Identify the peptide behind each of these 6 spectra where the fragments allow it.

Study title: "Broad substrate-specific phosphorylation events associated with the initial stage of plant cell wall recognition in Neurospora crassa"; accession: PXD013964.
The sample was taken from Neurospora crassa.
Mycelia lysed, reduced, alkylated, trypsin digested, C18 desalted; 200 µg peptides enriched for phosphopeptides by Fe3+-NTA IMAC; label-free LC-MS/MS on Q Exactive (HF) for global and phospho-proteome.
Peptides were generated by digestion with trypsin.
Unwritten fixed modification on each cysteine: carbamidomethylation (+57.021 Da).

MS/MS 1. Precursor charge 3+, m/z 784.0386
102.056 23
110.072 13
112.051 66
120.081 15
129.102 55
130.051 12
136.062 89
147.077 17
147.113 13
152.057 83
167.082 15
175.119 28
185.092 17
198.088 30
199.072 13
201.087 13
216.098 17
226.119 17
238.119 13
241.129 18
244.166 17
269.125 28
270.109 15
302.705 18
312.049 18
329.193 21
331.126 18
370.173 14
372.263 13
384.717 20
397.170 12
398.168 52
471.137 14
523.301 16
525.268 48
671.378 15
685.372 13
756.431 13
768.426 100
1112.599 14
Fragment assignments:
147.113	y(1)+ +K
244.166	y(2)+ +P
372.263	y(3)+ +K
671.378	y(6)+ +PSD
768.426	y(7)+ +P
384.717	y(7)++
1112.599	y(11)+
216.098	b(3)+ +AGS
129.102	y(1)-H2O+
198.088	b(3)-H2O+
269.125	b(4)-H2O+
398.168	b(5)-H2O+
397.170	PPSD internal
525.268	PPSDK internal
102.056	E immonium
Putative peptide: AGSAEPASANTS[Phospho]ISSAVPPSDKPK via the M+1 peak
Match probability: 40%
Lower-ranked matches: AGSAEPAS[Phospho]ANTSISSAVPPSDKPK via the M+1 peak (20%); AGSAEPASANT[Phospho]SISSAVPPSDKPK via the M+1 peak (15%); AGS[Phospho]AEPASANTSISSAVPPSDKPK via the M+1 peak (10%)
The doubt is over which residue is modified.
Measured neutral mass: 2349.094 Da (M+1 peak)

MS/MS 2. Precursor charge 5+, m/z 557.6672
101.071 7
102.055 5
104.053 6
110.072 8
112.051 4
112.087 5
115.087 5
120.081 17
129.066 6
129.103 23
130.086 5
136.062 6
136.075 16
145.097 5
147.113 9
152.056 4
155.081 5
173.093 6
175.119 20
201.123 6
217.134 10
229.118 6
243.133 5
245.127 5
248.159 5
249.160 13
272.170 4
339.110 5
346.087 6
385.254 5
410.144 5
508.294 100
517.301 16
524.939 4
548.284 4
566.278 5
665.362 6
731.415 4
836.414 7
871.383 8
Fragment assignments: none
Putative peptide: unidentified
Measured neutral mass: 2783.300 Da

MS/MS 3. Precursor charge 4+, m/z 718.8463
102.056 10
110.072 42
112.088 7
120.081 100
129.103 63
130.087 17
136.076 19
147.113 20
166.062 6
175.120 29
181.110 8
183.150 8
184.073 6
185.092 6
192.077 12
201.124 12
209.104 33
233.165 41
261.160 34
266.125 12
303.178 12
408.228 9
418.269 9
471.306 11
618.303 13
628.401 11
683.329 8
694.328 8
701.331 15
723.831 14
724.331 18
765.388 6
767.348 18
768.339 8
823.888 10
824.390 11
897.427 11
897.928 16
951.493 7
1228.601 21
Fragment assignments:
147.113	y(1)+ +K
418.269	y(4)+ +SAL
628.401	y(6)+ +PI
1228.601	y(12)+
129.103	y(1)-H2O+
130.087	y(1)-NH3+
201.124	y(4)-NH3++
102.056	a(1)+
110.072	H immonium
120.081	F immonium
136.076	Y immonium
Putative peptide: EPHQTYGSLSTFHGTGAFGTS[Phospho]PISALK via the M+1 peak
Match probability: 15%
Lower-ranked matches: EPHQTY[Phospho]GSLSTFHGTGAFGTSPISALK via the M+1 peak (10%)
The doubt is over which residue is modified.
Measured neutral mass: 2871.356 Da (M+1 peak)

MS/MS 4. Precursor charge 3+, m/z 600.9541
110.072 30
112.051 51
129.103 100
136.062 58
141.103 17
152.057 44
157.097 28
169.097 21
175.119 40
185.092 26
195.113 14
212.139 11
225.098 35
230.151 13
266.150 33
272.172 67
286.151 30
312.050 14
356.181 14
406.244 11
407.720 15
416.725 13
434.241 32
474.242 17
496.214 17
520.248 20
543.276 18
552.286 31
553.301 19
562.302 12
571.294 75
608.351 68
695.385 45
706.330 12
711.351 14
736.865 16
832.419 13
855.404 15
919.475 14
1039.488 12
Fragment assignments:
175.119	y(1)+ +R
474.242	y(4)+ +GNQ
571.294	y(5)+ +P
286.151	y(5)++
230.151	b(2)+ +TK
711.351	y(7)-H3PO4+
356.181	y(7)-H3PO4++
855.404	y(9)-H3PO4+
1039.488	y(11)-H3PO4+
520.248	y(11)-H3PO4++
736.865	y(16)-H3PO4++
212.139	b(2)-H2O+
406.244	b(4)-H2O+
266.150	PPA internal
434.241	PPAPA internal
Putative peptide: TKPPAPAPSGSGT[Phospho]PGNQR via the M+1 peak
Match probability: 85%
Lower-ranked matches: none
Backbone bonds with an ion: 4 of 17 | Measured neutral mass: 1799.840 Da (M+1 peak)

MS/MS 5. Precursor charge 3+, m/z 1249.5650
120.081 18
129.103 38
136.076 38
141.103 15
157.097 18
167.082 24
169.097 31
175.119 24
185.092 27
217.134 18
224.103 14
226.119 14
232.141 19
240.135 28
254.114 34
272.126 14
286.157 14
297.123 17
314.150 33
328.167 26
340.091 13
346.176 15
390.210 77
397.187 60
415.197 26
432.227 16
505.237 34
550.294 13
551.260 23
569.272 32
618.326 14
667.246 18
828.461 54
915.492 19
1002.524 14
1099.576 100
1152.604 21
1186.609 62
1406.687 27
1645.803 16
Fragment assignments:
175.119	y(1)+ +R
232.141	y(2)+ +G
390.210	y(4)+ +SA
505.237	y(5)+ +D
618.326	y(6)+ +L
828.461	y(8)+ +PL
915.492	y(9)+ +S
1002.524	y(10)+ +S
1099.576	y(11)+ +P
550.294	y(11)++
1186.609	y(12)+ +S
1406.687	y(14)+ +GY
340.091	b(3)+ +ATS[Phospho]
667.246	b(6)-H2O+
141.103	PA-CO internal
157.097	SP-CO internal
167.082	SP-H2O internal
169.097	PA internal
185.092	SP internal
240.135	PAA internal
254.114	SPS-H2O internal
272.126	SPS internal
328.167	PFT-H2O internal
346.176	PFT internal
120.081	F immonium
136.076	Y immonium
Putative peptide: ATS[Phospho]PFTPTSPFSYGGYSPSSPAAGYSPSSPLLDSAGR via the M+2 peak
Match probability: 65%
Lower-ranked matches: ATSPFT[Phospho]PTSPFSYGGYSPSSPAAGYSPSSPLLDSAGR via the M+2 peak (10%); AT[Phospho]SPFTPTSPFSYGGYSPSSPAAGYSPSSPLLDSAGR via the M+2 peak (10%)
The doubt is over which residue is modified.
Measured neutral mass: 3745.673 Da (M+2 peak)

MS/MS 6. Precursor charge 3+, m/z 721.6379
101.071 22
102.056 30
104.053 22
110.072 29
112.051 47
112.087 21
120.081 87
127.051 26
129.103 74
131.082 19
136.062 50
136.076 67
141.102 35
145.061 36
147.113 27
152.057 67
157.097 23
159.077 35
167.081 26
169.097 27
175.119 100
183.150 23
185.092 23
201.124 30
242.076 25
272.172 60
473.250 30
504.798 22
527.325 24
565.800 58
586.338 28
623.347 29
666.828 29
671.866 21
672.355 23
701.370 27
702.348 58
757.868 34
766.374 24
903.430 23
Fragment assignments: none
Putative peptide: none found
Measured neutral mass: 2161.892 Da